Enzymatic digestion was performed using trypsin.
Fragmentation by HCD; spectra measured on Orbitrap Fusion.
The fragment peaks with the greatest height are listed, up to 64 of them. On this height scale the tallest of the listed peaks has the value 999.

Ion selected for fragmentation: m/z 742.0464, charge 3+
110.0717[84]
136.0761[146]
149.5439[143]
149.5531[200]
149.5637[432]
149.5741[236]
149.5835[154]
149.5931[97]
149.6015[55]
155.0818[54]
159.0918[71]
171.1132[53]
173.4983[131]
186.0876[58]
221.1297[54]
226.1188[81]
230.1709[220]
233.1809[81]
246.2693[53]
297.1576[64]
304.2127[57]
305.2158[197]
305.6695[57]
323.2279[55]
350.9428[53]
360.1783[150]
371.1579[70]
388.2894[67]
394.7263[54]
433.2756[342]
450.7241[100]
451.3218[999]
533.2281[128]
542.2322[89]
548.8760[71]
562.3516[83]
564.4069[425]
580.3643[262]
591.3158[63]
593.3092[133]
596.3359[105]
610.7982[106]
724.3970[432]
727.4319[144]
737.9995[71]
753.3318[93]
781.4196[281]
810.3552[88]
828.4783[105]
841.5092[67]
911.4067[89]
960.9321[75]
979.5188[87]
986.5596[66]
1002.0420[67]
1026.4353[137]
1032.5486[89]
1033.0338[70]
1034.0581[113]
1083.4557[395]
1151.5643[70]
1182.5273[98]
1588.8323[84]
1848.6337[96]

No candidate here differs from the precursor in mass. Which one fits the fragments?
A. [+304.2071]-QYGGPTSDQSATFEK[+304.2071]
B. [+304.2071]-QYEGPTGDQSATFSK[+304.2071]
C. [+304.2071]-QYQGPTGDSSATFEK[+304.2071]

C = [+304.2071]-QYQGPTGDSSATFEK[+304.2071]. Matches (b and y ions) = 7 for A, 3 for B and 11 for C.

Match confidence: 0.90
Identified fragments: 136.0761 -> immonium Y | 305.2158 -> cleaved tag | 371.1579 -> internal PTGD | 433.2756 -> b1 | 451.3218 -> y1 | 562.3516 -> y2-H2O | 580.3643 -> y2 | 596.3359 -> b2 | 724.3970 -> b3 | 727.4319 -> y3 | 781.4196 -> b4 | 828.4783 -> y4 | 979.5188 -> b6 | 986.5596 -> y6 | 1151.5643 -> b8
Looks chimeric with: [+304.2071]-QC[+57.0215]C[+57.0215]GTDGVEANYIK[+304.2071]/3 at m/z 741.70, with 564.4069 -> y2 | 593.3092 -> b2 | 753.3318 -> b3 | 810.3552 -> b4 | 841.5092 -> y4 | 911.4067 -> b5 | 1026.4353 -> b6 | 1083.4557 -> b7 | 1182.5273 -> b8